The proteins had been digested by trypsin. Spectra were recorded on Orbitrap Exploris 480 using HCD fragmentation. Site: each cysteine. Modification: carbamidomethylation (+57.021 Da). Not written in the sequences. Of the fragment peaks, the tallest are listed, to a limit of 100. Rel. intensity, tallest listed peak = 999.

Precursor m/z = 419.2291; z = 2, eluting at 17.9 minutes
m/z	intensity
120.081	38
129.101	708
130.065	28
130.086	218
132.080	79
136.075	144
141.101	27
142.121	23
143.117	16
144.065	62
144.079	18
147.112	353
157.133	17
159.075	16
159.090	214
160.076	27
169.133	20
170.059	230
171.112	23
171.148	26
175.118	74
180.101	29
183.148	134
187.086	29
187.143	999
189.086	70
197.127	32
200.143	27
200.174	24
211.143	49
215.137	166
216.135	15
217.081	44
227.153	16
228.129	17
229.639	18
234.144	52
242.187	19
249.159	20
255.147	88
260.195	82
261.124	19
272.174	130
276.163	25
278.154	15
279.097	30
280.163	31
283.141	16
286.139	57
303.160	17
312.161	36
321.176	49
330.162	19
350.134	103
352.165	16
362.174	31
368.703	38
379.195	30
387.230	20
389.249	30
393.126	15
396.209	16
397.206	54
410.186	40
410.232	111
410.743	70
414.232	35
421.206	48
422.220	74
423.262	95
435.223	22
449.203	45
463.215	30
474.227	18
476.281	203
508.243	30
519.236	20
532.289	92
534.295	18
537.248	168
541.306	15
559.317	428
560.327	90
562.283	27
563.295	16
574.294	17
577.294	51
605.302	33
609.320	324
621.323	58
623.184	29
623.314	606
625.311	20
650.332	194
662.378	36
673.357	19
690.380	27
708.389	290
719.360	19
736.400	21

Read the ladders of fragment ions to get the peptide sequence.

The neutral mass of the precursor (m/z 419.2291, 2+) is 836.444 Da.

y ladder as read from the C-terminus, with water plus a proton (19.018) as the base:
y1 175.118: +156.100 = R
y2 276.163: +101.045 = T
y3 389.249: +113.086 = L/I
y4 476.281: +87.032 = S
y5 623.314: +147.033 = M(+15.99)
y6 736.400: +113.086 = L/I
Step from the last y ion to MH+: 101.05 = T

b ladder from the N-terminus, baseline proton = 1.007:
b2 215.137: +214.130 = tentatively L/I + T, order unknown
b3 362.174: +147.037 = M(+15.99)
b4 449.203: +87.029 = S
b5 562.283: +113.080 = L/I
MH+ minus water minus the last b ion: 257.16 = tentatively E + K, or R + T, order unknown

Answer: the peptide is TIM(ox)SLTR, with calculated mass 836.443 Da. These steps cannot tell L from I.

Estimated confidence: high, 99%
Assignments:
- 175.118: y1+ +R
- 276.163: y2+ +T
- 389.249: y3+ +L
- 476.281: y4+ +S
- 623.314: y5+ +M(ox)
- 312.161: y5++
- 736.400: y6+ +I
- 368.703: y6++
- 215.137: b2+ +TI
- 362.174: b3+ +M(ox)
- 449.203: b4+ +S
- 562.283: b5+ +L
- 229.639: y4-H2O++
- 559.317: y5-CH4SO+
- 605.302: y5-H2O+
- 280.163: y5-CH4SO++
- 303.160: y5-H2O++
- 197.127: b2-H2O+
- 187.143: a2+
- 421.206: a4+
- 534.295: a5+
- 387.230: p-CH4SO++